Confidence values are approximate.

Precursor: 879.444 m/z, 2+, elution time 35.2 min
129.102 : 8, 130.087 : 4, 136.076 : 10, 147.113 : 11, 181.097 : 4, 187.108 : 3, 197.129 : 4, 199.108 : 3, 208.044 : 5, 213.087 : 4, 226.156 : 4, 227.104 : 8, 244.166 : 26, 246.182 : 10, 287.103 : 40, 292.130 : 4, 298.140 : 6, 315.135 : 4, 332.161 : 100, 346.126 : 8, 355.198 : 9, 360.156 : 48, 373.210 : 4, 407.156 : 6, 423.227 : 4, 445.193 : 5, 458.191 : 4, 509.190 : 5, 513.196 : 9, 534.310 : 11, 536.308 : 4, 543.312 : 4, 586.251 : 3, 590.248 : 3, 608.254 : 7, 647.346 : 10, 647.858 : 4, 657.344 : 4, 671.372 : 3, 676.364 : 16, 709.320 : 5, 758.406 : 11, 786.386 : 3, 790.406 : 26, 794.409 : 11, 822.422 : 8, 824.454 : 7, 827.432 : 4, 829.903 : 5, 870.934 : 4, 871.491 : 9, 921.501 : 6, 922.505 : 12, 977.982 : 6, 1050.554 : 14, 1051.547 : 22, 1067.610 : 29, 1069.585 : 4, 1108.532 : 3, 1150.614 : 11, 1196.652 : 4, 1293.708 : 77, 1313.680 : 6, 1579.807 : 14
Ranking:
- VSEEYVEKFTNGEVK [fairly confident, 90%]
Modifications: none | Formula: C78H120N18O28 | Theoretical neutral mass: 1756.8519 Da | Explained intensity: 22% | Order not fixed by the main ion series: T10-E13
What each peak is:
y1+ 147.113
y2+ 246.182
y6+ 647.346
y7+ 794.409
y8+ 922.505
y9+ 1051.547
y10+ 1150.614
y11+ 1313.680
y11++ 657.344
y13++ 786.386
y14++ 829.903
b2+ 187.108
b4+ 445.193
b5+ 608.254
y1-H2O+ 129.102
y1-NH3+ 130.087
b3-H2O+ 298.140
b5-H2O+ 590.248
int. SEE 346.126
int. SEEY 509.190
immonium Y 136.076

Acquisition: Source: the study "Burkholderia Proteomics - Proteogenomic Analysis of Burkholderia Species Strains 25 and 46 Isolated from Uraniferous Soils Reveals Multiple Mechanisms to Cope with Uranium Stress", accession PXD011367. Sample: Burkholderia sp. H5.7(2011). The sample: strain: SRS-46; genome: SAMN08567954; material: cells; treatment: untreated (no uranium); dose: 0 µM uranium; time: 1 day; medium: 4 M medium with 0.04% yeast extract. Peptides were produced with trypsin as the protease. Spectra from Q Exactive.